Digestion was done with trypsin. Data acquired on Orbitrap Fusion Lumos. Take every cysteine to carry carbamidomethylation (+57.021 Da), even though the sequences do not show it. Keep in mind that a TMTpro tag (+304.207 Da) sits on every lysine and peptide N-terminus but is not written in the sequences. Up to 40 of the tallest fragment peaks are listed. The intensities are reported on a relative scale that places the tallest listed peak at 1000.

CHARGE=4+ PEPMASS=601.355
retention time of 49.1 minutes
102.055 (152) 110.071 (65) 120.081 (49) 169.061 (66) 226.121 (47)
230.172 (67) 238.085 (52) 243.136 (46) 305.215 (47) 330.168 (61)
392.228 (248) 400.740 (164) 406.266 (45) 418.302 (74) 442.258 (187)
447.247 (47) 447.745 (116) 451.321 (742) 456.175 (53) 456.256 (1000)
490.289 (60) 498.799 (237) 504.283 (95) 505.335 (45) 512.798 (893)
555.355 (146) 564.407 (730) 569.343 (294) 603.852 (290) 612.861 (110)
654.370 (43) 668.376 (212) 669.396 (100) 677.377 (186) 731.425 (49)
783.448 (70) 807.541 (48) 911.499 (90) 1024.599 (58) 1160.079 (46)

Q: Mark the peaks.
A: 451.321 (y1 +K); 564.407 (y2 +I); 807.541 (y5 +GSV); 418.302 (b1 +L); 555.355 (b2 +H); 669.396 (b3 +N); 783.448 (b4 +N); 392.228 (b4^2+); 911.499 (b5 +Q); 456.256 (b5^2+); 1024.599 (b6 +L); 512.798 (b6^2+); 569.343 (b7^2+ +I); 612.861 (b8^2+ +S); 677.377 (b9^2+ +E); 447.247 (b5-H2O^2+); 447.745 (b5-NH3^2+); 504.283 (b6-NH3^2+); 603.852 (b8-H2O^2+); 668.376 (b9-H2O^2+); 243.136 (int. EL); 330.168 (int. ISE); 102.055 (imm E); 110.071 (imm H); 305.215 (cleaved tag)

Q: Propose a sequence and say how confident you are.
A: LHNNQLISELEGSVIK (99%)